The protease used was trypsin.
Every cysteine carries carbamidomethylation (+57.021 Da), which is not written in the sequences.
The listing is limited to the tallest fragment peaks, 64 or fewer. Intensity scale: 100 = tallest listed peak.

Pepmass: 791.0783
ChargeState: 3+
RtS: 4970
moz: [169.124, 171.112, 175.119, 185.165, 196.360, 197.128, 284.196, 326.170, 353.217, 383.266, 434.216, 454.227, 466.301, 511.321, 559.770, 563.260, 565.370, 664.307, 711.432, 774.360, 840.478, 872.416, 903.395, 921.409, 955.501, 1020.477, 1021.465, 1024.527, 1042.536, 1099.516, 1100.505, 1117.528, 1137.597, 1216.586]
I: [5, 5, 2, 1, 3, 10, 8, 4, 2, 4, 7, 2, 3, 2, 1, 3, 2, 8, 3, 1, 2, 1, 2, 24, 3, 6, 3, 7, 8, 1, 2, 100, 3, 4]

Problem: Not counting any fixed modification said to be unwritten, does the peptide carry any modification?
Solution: No, none.

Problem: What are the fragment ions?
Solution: {"y1": 175.119, "y4": 434.216, "y5": 563.260, "y6": 664.307, "y8": 921.409, "y9": 1020.477, "y10": 1117.528, "y11": 1216.586, "b2": 171.112, "b3": 284.196, "b4": 383.266, "b5": 511.321, "b7": 711.432, "b8": 840.478, "b9": 955.501, "b10": 1042.536, "y7-18": 774.360, "y8-18": 903.395, "y10-18": 1099.516, "y10-17": 1100.505, "b10-18": 1024.527, "b11-18": 1137.597, "internal VP": 197.128, "internal PVE": 326.170, "internal PVEQ": 454.227}

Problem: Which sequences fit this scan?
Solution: AVLVQSLEDSLVPVEQTEGMAR
How sure: high
Runners-up: none found

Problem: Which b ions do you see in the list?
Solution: b2, b3, b4, b5, b7, b8, b9 and b10.

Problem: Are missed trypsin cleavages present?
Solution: No missed sites.